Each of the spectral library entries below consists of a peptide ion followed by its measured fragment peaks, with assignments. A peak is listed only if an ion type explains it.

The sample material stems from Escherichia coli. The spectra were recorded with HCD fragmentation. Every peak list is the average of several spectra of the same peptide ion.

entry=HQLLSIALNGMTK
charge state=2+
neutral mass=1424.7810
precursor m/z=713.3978
# mass/charge|Relative intensity|Ion
110.072|100|imm H
266.125|68|b(2)
249.098|33|b(2)-NH3
1160.670|30|y(11)
1047.588|23|b(10)
361.198|23|b(3)-H2O
934.502|22|y(9)
379.208|21|b(3)
248.160|20|y(2)
734.386|18|y(7)
550.265|15|y(5)
129.102|14|y(1)-H2O
147.113|14|y(1)
436.222|13|y(4)
101.071|12|imm Q
663.349|12|y(6)
248.114|10|b(2)-H2O
1288.729|10|y(12)
492.292|10|b(4)
847.470|8|y(8)
763.447|8|b(7)
130.086|7|y(1)-NH3
104.053|7|imm M
214.155|7|QL-CO internal
242.150|6|QL internal
230.150|5|y(2)-H2O
1271.703|4|y(12)-NH3
579.325|4|b(5)
561.314|4|b(5)-H2O
674.398|4|b(6)-H2O
END
Certainty: 99%